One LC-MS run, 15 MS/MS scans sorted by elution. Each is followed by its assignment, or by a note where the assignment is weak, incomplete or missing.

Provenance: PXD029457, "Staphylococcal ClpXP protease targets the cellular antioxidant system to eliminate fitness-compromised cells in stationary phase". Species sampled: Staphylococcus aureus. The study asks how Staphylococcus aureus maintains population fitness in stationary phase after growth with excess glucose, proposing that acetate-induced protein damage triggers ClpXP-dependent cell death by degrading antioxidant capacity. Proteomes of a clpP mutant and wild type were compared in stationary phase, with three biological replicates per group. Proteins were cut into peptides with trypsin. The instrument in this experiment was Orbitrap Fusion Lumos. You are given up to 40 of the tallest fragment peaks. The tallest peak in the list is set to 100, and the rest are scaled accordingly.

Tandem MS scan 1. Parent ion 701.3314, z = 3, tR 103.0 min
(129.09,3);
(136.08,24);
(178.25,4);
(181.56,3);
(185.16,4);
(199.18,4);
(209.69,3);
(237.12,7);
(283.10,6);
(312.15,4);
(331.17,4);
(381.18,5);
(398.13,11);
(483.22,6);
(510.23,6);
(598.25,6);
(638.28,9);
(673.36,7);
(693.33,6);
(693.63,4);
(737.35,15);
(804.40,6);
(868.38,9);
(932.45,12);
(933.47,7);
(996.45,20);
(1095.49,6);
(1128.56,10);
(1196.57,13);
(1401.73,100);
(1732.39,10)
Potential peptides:
* EGNDISIITYGAMVQESM[Oxidation]K, probability 0.90
Peak labels: 136.08 immonium Y; 283.10 b(3)-H2O; 381.18 y(3); 398.13 b(4)-H2O; 510.23 y(4); 598.25 b(6)-H2O; 638.28 y(5); 737.35 y(6); 804.40 y(7)-CH4SO; 932.45 y(9)-CH4SO; 996.45 y(9); 1196.57 y(11)-CH4SO

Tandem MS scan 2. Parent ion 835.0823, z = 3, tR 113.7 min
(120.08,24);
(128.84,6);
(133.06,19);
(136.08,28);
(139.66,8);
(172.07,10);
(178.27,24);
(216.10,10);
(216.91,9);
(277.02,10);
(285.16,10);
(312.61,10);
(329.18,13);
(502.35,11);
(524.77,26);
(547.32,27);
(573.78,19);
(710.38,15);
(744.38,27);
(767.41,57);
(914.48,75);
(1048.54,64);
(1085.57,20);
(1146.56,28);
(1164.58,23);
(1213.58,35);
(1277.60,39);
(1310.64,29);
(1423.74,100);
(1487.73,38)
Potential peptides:
* GNAQVVNAYVPLSEM[Oxidation]FGYATSLR, probability 0.90
Peak labels: 120.08 immonium F; 136.08 immonium Y; 172.07 b(2); 285.16 int. VNA; 547.32 y(5); 710.38 y(6); 744.38 y(13) 2+; 767.41 y(7); 914.48 y(8); 1277.60 y(11); 1423.74 y(13)-CH4SO; 1487.73 y(13)

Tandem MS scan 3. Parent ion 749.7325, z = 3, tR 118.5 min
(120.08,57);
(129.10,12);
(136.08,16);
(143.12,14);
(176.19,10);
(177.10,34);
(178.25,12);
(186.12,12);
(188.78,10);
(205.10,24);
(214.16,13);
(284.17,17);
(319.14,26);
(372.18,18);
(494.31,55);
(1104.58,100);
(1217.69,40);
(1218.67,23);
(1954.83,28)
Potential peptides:
* GFNVQIEELIGDFYKPIHK, probability 0.90
Peak labels: 120.08 immonium F; 129.10 y(1)-H2O; 136.08 immonium Y; 177.10 a(2); 205.10 b(2); 284.17 y(2); 319.14 b(3); 372.18 int. IEE; 494.31 y(4); 1104.58 y(9)

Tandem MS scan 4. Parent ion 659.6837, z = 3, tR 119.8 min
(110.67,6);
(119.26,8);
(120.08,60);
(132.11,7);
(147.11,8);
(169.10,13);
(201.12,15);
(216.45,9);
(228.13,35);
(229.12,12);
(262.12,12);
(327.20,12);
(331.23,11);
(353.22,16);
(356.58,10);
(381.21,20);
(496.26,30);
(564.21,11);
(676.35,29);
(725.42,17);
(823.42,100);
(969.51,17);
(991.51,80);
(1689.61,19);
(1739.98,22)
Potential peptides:
* EGIVQVVFNPAFSEEALK, probability 0.90
Peak labels: 120.08 immonium F; 147.11 y(1); 169.10 int. PA; 228.13 int. VQ; 262.12 int. FN; 327.20 int. VQV; 331.23 y(3); 381.21 b(4)-H2O; 496.26 y(9) 2+; 676.35 y(6); 725.42 b(7); 823.42 y(7); 969.51 b(9)-NH3; 991.51 y(9)

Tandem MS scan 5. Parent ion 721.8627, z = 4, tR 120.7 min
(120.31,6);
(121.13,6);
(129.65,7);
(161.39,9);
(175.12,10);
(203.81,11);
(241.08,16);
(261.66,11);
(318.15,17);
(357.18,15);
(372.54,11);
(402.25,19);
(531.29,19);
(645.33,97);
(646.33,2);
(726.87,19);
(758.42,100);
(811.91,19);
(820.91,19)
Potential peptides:
* IGM[Oxidation]ISEIVHLEETATEEEVLNELNR, probability 0.90
Peak labels: 175.12 y(1); 318.15 b(3); 357.18 int. LNE; 402.25 y(3); 531.29 y(4); 645.33 y(5); 758.42 y(6); 811.91 b(15)-H2O 2+; 820.91 b(15) 2+

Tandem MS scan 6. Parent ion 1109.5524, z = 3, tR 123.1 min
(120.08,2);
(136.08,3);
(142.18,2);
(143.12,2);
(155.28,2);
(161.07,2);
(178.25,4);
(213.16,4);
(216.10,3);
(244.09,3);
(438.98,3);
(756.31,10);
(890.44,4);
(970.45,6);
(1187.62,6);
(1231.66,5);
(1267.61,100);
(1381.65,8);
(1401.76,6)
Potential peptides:
* VLVNTPSAVGGIGDM[Oxidation]YNELIPSLTLGC[Carbamidomethyl]GSYGR, probability 0.60
Peak labels: 136.08 immonium Y; 213.16 b(2); 216.10 int. NT; 244.09 int. NE; 756.31 y(7); 970.45 y(9); 1267.61 y(12)

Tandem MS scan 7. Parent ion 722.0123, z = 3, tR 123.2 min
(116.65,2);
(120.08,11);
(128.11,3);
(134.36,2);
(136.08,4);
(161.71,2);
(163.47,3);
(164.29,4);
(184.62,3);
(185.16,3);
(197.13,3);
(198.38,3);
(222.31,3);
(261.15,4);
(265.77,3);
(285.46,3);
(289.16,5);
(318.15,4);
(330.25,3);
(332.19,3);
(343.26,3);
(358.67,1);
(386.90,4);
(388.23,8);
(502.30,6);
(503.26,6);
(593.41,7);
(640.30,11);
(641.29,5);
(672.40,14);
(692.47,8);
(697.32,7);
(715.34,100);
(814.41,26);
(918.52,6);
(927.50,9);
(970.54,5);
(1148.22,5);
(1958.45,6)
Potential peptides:
* [Gln->pyro-Glu]-QLATNEGYETFIVPDDVGGR, probability 0.90
Peak labels: 120.08 immonium F; 136.08 immonium Y; 197.13 a(2); 289.16 y(3); 388.23 y(4); 503.26 y(5); 640.30 b(6); 697.32 b(7); 715.34 y(7); 814.41 y(8); 927.50 y(9)

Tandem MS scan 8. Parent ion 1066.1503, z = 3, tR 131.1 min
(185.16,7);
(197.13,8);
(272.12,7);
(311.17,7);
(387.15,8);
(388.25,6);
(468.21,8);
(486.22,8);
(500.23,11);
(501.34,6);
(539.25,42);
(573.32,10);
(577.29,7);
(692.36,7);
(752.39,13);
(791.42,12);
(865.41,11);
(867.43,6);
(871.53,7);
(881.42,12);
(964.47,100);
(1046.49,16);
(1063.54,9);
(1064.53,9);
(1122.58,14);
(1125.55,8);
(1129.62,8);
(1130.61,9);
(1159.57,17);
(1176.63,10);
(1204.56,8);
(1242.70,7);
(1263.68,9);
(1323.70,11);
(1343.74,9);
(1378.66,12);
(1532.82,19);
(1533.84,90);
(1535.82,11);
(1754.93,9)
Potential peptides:
* [Gln->pyro-Glu]-QLENAIEIAGNAGDDVSEDM[Oxidation]FIGMQTSVDK, probability 0.60
Peak labels: 197.13 a(2); 468.21 b(4); 539.25 b(5); 865.41 y(8); 1125.55 y(10)
Apparently also in the isolation window: M[Oxidation]AQLGEEGVLC[Carbamidomethyl]LLSDSTNSLVPDFTLSER, 3+, precursor 1066.52. Ions: 752.39 y(6); 964.47 y(8); 1063.54 y(9); 1176.63 y(10)

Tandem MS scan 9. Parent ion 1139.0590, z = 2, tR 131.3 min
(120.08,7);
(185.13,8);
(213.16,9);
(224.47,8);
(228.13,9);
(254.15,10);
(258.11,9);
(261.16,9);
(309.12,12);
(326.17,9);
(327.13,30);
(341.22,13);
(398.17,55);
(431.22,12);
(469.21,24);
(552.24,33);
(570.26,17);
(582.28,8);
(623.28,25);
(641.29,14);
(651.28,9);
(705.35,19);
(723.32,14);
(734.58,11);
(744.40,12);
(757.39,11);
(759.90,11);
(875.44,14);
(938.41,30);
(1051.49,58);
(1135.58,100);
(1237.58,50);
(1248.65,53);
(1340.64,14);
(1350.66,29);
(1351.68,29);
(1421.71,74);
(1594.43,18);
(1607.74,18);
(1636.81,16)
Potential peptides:
* [Gln->pyro-Glu]-QSQAATASATELPYAVLEAMGGK, probability 0.90
Peak labels: 213.16 int. VL; 261.16 y(3); 309.12 b(3)-H2O; 327.13 b(3); 398.17 b(4); 469.21 b(5); 552.24 b(6)-H2O; 570.26 b(6); 623.28 b(7)-H2O; 641.29 b(7); 705.35 y(7); 1135.58 y(11); 1248.65 y(12); 1636.81 y(16)

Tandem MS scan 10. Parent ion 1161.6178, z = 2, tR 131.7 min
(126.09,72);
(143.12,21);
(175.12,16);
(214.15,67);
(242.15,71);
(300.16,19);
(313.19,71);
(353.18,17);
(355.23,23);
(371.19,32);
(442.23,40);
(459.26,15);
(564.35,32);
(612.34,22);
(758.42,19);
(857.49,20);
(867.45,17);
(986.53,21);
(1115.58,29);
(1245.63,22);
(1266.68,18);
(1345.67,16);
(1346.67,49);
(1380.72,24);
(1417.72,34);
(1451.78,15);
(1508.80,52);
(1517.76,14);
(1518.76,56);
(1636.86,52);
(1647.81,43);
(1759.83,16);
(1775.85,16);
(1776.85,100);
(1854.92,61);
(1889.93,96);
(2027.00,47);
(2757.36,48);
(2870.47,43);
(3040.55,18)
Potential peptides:
* QIIISMGAGANAALNAFDYIIR, probability 0.90
Peak labels: 175.12 y(1); 214.15 a(2); 242.15 b(2); 355.23 b(3); 564.35 y(4); 1266.68 y(11); 1380.72 y(12); 1451.78 y(13); 1508.80 y(14); 1636.86 y(16); 1854.92 y(18)

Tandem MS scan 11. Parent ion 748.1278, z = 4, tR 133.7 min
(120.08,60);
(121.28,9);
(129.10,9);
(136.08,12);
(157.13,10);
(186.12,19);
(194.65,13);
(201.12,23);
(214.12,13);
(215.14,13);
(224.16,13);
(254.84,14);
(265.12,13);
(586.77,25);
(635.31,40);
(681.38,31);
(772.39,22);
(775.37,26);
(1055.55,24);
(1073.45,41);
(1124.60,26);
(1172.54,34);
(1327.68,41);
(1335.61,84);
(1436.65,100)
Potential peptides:
* LPEIVEIAEEFGLLTYVDDAHGSGVMGK, probability 0.90
Peak labels: 120.08 immonium F; 129.10 y(1)-H2O; 136.08 immonium Y; 186.12 y(2)-H2O; 215.14 int. LT; 265.12 int. TY; 586.77 y(12) 2+; 635.31 y(7); 681.38 b(6); 772.39 y(8); 775.37 y(15) 2+; 1073.45 y(11); 1172.54 y(12); 1327.68 b(12); 1335.61 y(13); 1436.65 y(14)

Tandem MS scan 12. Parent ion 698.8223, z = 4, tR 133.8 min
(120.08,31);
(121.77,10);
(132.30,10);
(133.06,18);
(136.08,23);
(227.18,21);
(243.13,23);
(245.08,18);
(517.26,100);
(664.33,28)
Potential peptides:
* EDVMDGVEHMITDIEIEATFPDGTK, probability 0.60
Peak labels: 120.08 immonium F; 243.13 int. IE; 245.08 b(2); 517.26 y(5); 664.33 y(6)

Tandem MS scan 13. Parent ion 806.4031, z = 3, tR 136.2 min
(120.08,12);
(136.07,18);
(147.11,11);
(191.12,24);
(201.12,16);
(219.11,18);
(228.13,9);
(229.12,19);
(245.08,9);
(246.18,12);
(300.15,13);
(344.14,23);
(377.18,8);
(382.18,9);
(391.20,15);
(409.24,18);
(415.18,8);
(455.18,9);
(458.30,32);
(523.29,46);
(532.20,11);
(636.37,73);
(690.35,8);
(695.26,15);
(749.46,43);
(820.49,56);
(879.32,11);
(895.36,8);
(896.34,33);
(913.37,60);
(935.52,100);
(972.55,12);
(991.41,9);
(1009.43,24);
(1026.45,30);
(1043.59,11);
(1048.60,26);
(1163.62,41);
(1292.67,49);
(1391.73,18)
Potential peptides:
* AFYSNSNEIVEDLDAIINYVK, probability 0.99
Peak labels: 120.08 immonium F; 136.07 immonium Y; 147.11 y(1); 191.12 a(2); 201.12 int. VE-CO; 219.11 b(2); 228.13 int. IN; 229.12 int. VE; 245.08 int. ED; 246.18 y(2); 300.15 int. LDA; 344.14 int. VED; 377.18 int. NYV; 382.18 b(3); 391.20 int. INY; 409.24 y(3); 415.18 int. DLDA; 523.29 y(4); 636.37 y(5); 749.46 y(6); 820.49 y(7); 895.36 b(8)-H2O; 896.34 b(8)-NH3; 913.37 b(8); 935.52 y(8); 1009.43 b(9)-NH3; 1026.45 b(9); 1048.60 y(9); 1163.62 y(10); 1292.67 y(11); 1391.73 y(12)

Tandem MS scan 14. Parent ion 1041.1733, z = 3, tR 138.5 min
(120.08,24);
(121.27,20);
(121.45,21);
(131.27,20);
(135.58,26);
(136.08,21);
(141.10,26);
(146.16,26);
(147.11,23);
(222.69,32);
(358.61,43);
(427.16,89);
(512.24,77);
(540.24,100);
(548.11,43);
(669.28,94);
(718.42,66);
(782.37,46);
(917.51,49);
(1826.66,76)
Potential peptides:
* [Gln->pyro-Glu]-QNSNIELIASENFVSEAVM[Oxidation]EAQGSVLTNK, probability 0.90
Peak labels: 120.08 immonium F; 147.11 y(1); 427.16 b(4); 512.24 a(5); 540.24 b(5); 669.28 b(6); 718.42 y(7); 782.37 b(7); 917.51 y(9)

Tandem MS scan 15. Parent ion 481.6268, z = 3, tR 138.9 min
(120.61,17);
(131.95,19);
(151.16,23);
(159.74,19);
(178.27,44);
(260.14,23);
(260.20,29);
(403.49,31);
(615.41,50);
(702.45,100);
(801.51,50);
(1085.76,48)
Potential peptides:
* GGLMALVVSLIELK, probability 0.90
Peak labels: 260.20 y(2); 615.41 y(5); 702.45 y(6); 801.51 y(7)